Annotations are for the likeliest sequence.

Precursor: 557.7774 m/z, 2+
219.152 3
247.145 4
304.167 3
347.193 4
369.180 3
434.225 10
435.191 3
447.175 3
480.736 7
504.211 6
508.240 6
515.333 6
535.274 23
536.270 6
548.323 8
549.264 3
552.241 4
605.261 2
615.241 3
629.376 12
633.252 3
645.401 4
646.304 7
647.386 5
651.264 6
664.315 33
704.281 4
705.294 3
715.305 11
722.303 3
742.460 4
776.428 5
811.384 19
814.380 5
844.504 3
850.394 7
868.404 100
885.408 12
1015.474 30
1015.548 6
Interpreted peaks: 347.19: y3+ | 434.23: y4+ | 535.27: y5+ | 664.32: y6+ | 811.38: y7+ | 868.40: y8+ | 1015.47: y9+ | 508.24: y9++ | 247.15: b2+ | 304.17: b3+ | 646.30: y6-H2O+ | 850.39: y8-H2O+ | 219.15: a2+ | 549.26: prec-NH3++ | 435.19: int(GFET) | 447.18: int(ETSE)
Call: VFGFETSEAK - 0.99
Mods: none | Explained intensity: 66% | Cleavages seen: 7 of 9 | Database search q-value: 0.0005 | Protein match: Major vault protein (MVP, Q14764) | Protein positions: 603-612 | Species: Homo sapiens | Neutral mass: 1113.540 Da | Termini: one end was not made by the enzyme | Residues the ladder does not order: E8-K10

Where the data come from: Sample: Homo sapiens. The sample: material: cerebral cortex; clinical group: chronic traumatic encephalopathy; extract: sarkosyl-insoluble fraction. The digestion used trypsin. The measurements were made on timsTOF Pro.